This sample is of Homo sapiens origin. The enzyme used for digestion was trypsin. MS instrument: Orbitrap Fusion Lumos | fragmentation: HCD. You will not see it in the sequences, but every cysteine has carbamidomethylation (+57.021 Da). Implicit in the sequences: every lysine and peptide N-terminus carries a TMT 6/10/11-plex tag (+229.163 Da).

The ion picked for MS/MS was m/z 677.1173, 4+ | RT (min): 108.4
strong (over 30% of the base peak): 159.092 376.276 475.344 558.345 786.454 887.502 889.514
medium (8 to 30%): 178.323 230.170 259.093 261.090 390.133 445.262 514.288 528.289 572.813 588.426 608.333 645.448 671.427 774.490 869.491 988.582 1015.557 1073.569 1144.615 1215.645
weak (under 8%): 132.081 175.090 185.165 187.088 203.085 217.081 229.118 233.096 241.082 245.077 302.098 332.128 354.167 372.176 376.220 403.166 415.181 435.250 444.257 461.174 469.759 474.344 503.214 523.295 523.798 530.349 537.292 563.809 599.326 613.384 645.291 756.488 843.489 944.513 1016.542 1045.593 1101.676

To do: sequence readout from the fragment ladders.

Since the precursor at m/z 677.1173 has charge 4+, its neutral mass is 2704.440 Da.

Reading the y ions from the C-terminus, with water plus a proton (19.018) as the start:
y1 376.276: +357.258 = K(+229.16)
y2 475.344: +99.068 = V
y3 588.426: +113.082 = L/I
y4 645.448: +57.022 = G
y5 774.490: +129.042 = E
y6 889.514: +115.024 = D
y7 988.582: +99.068 = V
y8 1101.676: +113.094 = L/I
Step from the final y ion to the whole peptide (MH+): 1603.77 = an open gap

b-ion series, N-terminus onward, starting at 1.007 (a proton):
b2 445.262: +444.255 = a mass that would fit N + T, or Q + S, after taking off the terminal +229.16
b3 558.345: +113.083 = L/I
b4 671.427: +113.082 = L/I
b5 786.454: +115.027 = D
b6 887.502: +101.048 = T
b7 1073.569: +186.067 = W
b8 1144.615: +71.046 = A
b9 1215.645: +71.030 = A

Joining the ladders at b 1215.645 and y 1101.676: 389.13 = an open gap

Putting the steps together: <gap 444.255>LLDTWAA<gap 389.13>LVDEGLVK. This is not a full sequence. Mass does not tell L from I, so L stands for either.

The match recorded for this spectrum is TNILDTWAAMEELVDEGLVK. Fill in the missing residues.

- (tmt)-TN: calculated 444.254, observed 444.255
- MEE: calculated 389.126, observed 389.13
Peptide mass: 2704.440 Da (calculated).

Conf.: 99%
Fragment annotation:
- y1, 376.276
- y2, 475.344
- y3, 588.426
- y4, 645.448
- y5, 774.490
- y6, 889.514
- y7, 988.582
- y8, 1101.676
- b2, 445.262
- b3, 558.345
- b4, 671.427
- b5, 786.454
- b6, 887.502
- b7, 1073.569
- b8, 1144.615
- b9, 1215.645
- y5-H2O, 756.488
- b6-H2O, 869.491
- a3, 530.349
- a7, 1045.593
- AM-CO internal, 175.090
- AM internal, 203.085
- DT internal, 217.081
- LD internal, 229.118
- ME-CO internal, 233.096
- EE-H2O internal, 241.082
- DE internal, 245.077
- EE internal, 259.093
- ME internal, 261.090
- DEG internal, 302.098
- AME internal, 332.128
- EEL-H2O internal, 354.167
- EEL internal, 372.176
- MEE internal, 390.133
- AAME internal, 403.166
- DEGL internal, 415.181
- MEEL internal, 503.214
- imm W, 159.092
- intact tag, 230.170